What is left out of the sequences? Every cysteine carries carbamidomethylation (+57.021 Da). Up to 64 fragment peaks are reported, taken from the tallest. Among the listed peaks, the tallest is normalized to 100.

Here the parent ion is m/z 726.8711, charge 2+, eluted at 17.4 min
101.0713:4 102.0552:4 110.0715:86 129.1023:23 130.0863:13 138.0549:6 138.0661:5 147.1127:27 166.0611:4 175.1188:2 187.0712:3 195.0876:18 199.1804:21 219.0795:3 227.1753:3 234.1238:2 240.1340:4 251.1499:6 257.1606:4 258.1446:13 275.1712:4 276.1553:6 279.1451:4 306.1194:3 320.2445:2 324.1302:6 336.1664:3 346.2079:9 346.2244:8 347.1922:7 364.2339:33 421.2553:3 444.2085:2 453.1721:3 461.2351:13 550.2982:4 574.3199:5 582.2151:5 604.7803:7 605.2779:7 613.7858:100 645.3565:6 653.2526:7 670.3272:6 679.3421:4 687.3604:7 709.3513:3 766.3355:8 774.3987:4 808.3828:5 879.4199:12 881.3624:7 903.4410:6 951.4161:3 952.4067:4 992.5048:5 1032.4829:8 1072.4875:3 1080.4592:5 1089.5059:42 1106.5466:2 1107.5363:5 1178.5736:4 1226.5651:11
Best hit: LIHGEEEALN(+0.98)AQK
Est. probability: 80%
Could also be: LIHGEEEALNAQ(+0.98)K, 10%
Organism: Acetivibrio thermocellus; Measured neutral mass: 1451.728 Da
Assignments (best match):
y11++ 613.79
immonium H 110.07
y10 1089.51
b3 364.23
y1 147.11
y1-H2O 129.10
a2 199.18
int HG 195.09
y1-NH3 130.09
y2-NH3 258.14
y4 461.24
b8 879.42
y11 1226.57
y3 346.21
b3-H2O 346.22
y9 1032.48
y11-NH3++ 605.28
y11-H2O++ 604.78
y8 903.44
int IH 251.15
y12++ 670.33
int HGE 324.13
y6 645.36
b7 808.38
b9 992.50
b10 1107.54
y5 574.32
immonium Q 101.07
y2 275.17
y7 774.40
b11 1178.57
y2-H2O 257.16
b5 550.30
immonium E 102.06
b6 679.34
b2 227.18
int HGE-H2O 306.12
int HGEE 453.17
int GE 187.07
b4 421.26
y10-NH3 1072.49
y4-NH3 444.21

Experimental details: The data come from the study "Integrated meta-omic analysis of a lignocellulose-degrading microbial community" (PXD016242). Experimental condition: organism: SEM1b microbial consortium (Ruminiclostridium thermocellum, Coprothermobacter proteolyticus, Methanothermobacter thermautotrophicus and others); material: cells from culture; medium: spruce cellulose medium; time: 23 h. Enzymatic digestion was performed using trypsin. Fragmentation by HCD; spectra measured on Q Exactive.